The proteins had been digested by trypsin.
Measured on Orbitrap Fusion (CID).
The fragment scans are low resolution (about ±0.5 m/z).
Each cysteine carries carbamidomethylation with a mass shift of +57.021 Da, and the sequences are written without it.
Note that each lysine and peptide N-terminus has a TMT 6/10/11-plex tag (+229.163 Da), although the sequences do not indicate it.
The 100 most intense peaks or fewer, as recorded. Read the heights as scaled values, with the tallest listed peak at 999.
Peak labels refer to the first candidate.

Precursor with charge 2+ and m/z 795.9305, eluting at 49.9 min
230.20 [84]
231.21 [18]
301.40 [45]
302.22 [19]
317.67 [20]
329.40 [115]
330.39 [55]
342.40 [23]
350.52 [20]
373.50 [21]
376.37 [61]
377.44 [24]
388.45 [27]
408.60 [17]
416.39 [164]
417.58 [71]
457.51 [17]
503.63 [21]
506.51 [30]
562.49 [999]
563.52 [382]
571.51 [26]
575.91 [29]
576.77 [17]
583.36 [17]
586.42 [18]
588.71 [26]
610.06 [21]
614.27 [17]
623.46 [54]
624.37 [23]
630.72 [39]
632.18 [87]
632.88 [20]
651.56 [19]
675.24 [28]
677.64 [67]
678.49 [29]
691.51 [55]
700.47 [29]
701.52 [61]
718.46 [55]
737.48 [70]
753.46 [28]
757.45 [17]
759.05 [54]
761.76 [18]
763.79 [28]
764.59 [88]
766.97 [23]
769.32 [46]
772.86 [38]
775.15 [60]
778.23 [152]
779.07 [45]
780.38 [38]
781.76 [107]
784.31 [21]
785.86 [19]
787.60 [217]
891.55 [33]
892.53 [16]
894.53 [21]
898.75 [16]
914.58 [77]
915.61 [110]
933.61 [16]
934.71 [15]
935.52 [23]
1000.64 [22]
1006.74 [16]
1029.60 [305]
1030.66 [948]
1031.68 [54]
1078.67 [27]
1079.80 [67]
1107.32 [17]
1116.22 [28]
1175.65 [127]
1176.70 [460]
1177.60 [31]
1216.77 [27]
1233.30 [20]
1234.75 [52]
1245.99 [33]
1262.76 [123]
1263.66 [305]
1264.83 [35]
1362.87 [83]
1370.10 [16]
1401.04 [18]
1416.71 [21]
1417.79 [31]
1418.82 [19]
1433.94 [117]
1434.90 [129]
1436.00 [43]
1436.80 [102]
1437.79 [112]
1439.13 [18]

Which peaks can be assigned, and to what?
[(376.37, "y1"), (562.49, "y2"), (1078.67, "y7"), (1175.65, "y8"), (1262.76, "y9"), (632.18, "y9^2"), (329.40, "b1"), (416.39, "b2"), (914.58, "b7"), (1029.60, "b8"), (301.40, "a1"), (388.45, "a2"), (563.52, "y2 isotope")]

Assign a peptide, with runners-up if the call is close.
VSPGSQEDWK (0.99)

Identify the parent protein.
Synaptopodin-2 (Synpo2, E9Q1U2), residues 1162 to 1171.

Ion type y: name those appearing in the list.
y1, y2, y7, y8 and y9.